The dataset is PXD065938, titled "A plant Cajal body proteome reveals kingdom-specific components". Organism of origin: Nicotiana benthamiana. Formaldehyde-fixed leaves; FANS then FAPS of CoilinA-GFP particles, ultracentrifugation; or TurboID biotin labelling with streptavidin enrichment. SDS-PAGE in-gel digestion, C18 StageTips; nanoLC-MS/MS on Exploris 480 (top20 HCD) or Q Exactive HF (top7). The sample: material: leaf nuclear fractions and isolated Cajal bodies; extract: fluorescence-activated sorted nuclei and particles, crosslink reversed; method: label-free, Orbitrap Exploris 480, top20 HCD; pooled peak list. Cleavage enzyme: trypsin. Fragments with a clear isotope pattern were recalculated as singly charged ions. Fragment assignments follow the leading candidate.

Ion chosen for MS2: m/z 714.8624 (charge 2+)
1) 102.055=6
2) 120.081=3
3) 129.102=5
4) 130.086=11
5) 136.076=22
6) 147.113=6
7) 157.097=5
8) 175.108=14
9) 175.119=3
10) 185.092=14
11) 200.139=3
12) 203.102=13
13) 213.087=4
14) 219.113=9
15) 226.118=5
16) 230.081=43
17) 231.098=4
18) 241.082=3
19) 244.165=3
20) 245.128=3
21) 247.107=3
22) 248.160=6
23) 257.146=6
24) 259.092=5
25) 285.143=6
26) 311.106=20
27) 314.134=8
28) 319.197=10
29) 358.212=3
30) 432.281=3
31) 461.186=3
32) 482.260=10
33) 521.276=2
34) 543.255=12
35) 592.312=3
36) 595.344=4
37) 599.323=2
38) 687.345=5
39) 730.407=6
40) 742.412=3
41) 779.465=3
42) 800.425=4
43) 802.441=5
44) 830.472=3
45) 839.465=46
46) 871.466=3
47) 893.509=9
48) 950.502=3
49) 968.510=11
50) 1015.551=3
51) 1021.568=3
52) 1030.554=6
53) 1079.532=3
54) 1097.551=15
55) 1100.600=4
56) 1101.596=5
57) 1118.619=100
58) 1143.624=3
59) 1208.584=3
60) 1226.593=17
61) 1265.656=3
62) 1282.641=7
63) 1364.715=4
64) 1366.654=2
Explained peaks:
147.11	y1
248.16	y2
319.20	y3
432.28	y4
779.47	y7
893.51	y8
1021.57	y9
1118.62	y10
1265.66	y11
311.11	b2
129.10	y1-H2O
130.09	y1-NH3
1100.60	y10-H2O
1101.60	y10-NH3
247.11	b2-CH4SO
687.35	internal PQNSFI
120.08	F immonium
136.08	Y immonium
Rank 1: YM(+15.99)PQNSFIIATK [0.99]
Modified residues: oxidation on M2; Calculated monoisotopic mass: 1427.7119 Da; Backbone bonds with an ion: 9 of 11; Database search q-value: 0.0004; Residues whose order the peaks leave open: S6-I8